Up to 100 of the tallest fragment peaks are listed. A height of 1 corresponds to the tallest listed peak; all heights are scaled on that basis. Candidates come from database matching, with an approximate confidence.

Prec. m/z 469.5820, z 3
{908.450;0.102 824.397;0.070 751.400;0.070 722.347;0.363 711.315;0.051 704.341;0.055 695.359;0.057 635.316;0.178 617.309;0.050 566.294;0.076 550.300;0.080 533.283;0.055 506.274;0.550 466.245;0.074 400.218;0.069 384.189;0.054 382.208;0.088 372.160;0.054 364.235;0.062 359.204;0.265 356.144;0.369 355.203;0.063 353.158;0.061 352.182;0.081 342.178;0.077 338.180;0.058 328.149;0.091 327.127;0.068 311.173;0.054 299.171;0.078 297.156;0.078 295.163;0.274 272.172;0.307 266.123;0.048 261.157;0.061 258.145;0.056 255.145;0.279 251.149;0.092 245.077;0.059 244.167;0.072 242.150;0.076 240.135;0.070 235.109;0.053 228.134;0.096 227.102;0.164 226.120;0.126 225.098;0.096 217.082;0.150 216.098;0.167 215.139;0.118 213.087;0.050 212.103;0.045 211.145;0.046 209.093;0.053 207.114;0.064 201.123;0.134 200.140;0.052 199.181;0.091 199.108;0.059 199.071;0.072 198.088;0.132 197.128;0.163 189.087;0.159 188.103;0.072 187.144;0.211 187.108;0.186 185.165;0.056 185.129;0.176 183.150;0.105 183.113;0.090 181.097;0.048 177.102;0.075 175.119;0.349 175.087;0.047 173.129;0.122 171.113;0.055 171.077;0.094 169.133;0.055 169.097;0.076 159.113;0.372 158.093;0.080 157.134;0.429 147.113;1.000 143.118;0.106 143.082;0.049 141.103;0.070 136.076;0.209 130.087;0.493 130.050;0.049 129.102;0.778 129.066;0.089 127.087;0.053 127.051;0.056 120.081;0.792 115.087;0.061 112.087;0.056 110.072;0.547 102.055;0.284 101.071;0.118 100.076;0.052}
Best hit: ALNTVSVSEFSPR (0.99)
Modifications: none
Matched intensity: 32%
Backbone bonds with an ion: 10 of 12
Taxon: Caenorhabditis elegans
Peak annotations:
175.119,y1
272.172,y2
359.204,y3
506.274,y4
635.316,y5
722.347,y6
908.450,y8
185.129,b2
299.171,b3
400.218,b4
158.093,y1-17
255.145,y2-17
342.178,y3-17
617.309,y5-18
704.341,y6-18
382.208,b4-18
157.134,a2
102.055,imm. E
112.087,imm. R-17
120.081,imm. F

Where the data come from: Organisms in this study: Caenorhabditis elegans and Homo sapiens. Digestion enzyme: trypsin. Tandem mass spectra were obtained on Q Exactive HF by means of HCD fragmentation.